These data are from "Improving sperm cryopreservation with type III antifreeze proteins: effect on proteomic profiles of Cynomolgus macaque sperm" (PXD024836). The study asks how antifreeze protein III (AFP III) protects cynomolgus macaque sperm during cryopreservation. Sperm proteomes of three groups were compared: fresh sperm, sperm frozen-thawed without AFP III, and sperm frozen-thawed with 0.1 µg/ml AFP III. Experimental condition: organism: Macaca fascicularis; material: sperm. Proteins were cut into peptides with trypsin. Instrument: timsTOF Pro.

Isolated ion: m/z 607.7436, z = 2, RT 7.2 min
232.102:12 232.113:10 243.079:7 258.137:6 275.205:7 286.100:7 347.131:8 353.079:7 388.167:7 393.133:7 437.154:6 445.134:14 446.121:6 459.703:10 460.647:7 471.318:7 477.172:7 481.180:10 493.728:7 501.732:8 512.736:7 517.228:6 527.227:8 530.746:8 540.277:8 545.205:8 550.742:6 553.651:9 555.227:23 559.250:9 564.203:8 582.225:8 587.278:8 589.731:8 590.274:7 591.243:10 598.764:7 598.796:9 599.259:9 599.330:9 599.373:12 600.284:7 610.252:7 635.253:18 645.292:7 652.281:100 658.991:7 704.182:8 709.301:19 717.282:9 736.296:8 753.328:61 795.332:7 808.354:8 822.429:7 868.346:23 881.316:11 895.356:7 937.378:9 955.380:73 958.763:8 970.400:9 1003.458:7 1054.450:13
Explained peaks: 652.281 y_5; 955.380 y_8; 753.328 y_6; 555.227 y_4; 868.346 y_7; 635.253 y_5-NH3; 1054.450 y_9; 232.113 a_2; 481.180 y_3-NH3; 717.282 b_7; 937.378 y_8-H2O; 736.296 y_6-NH3; 347.131 b_3; 545.205 b_5-H2O
Rank 1: C(cam)VSDTPGYC(cam)R [0.99]
Molecular formula: C48H75N15O18S2
Precursor error: -10.7 ppm
Intensity explained: 48%
Cleavages seen: 7 of 9
Neutral mass: 1213.473 Da